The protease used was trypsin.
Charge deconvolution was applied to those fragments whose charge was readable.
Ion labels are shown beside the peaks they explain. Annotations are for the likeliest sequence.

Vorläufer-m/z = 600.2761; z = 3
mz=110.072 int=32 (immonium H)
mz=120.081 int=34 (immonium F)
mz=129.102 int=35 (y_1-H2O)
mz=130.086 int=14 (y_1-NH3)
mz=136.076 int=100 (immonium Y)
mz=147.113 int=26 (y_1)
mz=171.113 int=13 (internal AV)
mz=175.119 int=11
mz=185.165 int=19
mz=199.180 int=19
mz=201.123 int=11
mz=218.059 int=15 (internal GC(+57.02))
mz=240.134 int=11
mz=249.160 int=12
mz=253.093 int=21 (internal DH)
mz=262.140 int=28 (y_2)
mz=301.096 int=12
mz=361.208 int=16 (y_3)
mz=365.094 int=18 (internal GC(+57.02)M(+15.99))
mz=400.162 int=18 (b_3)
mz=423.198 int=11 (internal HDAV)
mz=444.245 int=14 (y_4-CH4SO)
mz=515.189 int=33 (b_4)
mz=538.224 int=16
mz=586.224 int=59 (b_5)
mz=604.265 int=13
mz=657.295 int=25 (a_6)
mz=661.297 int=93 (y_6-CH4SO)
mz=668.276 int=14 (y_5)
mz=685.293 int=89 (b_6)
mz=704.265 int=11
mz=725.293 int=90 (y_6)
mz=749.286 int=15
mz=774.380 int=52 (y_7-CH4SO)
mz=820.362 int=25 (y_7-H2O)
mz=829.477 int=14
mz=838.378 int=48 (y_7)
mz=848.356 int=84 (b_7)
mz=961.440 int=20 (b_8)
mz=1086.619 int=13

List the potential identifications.
* FDHDAVYIIGC(+57.02)M(+15.99)VDK [99%]

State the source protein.
RNA (guanine-9-)-methyltransferase domain-containing protein 1 (SFRICE_000083, A0A2H1X2X7, Spodoptera frugiperda), residues 279 to 293; number of other genes with the same peptide: 1.

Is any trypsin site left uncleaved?
No missed sites.

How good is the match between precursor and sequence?
Computed m/z 600.2761, giving -0.1 ppm error.

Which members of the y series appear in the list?
y1, y2, y3, y5, y6 and y7.